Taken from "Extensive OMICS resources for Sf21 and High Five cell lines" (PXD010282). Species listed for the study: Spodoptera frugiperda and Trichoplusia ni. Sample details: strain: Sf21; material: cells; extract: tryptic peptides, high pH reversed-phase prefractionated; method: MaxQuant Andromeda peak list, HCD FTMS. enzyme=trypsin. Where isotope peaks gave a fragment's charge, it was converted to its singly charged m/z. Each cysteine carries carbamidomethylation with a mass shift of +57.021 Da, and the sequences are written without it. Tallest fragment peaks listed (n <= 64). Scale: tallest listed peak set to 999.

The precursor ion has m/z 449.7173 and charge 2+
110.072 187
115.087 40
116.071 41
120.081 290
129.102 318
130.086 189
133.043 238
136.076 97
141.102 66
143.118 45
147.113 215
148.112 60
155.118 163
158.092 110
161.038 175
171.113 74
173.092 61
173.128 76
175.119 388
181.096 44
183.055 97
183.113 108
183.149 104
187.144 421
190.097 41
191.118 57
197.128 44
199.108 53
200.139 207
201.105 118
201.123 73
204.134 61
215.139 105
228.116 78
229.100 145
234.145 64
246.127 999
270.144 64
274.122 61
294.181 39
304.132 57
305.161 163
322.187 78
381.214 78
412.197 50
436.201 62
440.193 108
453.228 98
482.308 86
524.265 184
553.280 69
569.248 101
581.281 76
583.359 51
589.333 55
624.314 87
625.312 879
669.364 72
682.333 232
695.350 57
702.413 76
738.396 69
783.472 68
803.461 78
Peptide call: CITAMFR
Posterior probability: 0.99
Other possibilities: -
Modifications: only the fixed ones
Molecular formula: C38H63N11O10S2
Error: -0.0 ppm
Matched intensity: 49%
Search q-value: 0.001
Neutral mass: 897.420 Da
Residues whose order the peaks leave open: none
Peak annotations: y1+ (175.119) | y2+ (322.187) | y3+ (453.228) | y4+ (524.265) | y5+ (625.312) | y6+ (738.396) | b2+ (274.122) | y1-NH3+ (158.092) | y2-NH3+ (305.161) | y3-NH3+ (436.201) | a1+ (133.043) | a2+ (246.127) | TA internal (173.092) | IT-CO internal (187.144) | IT-H2O internal (197.128) | IT internal (215.139) | TAM internal (304.132) | imm(F) (120.081)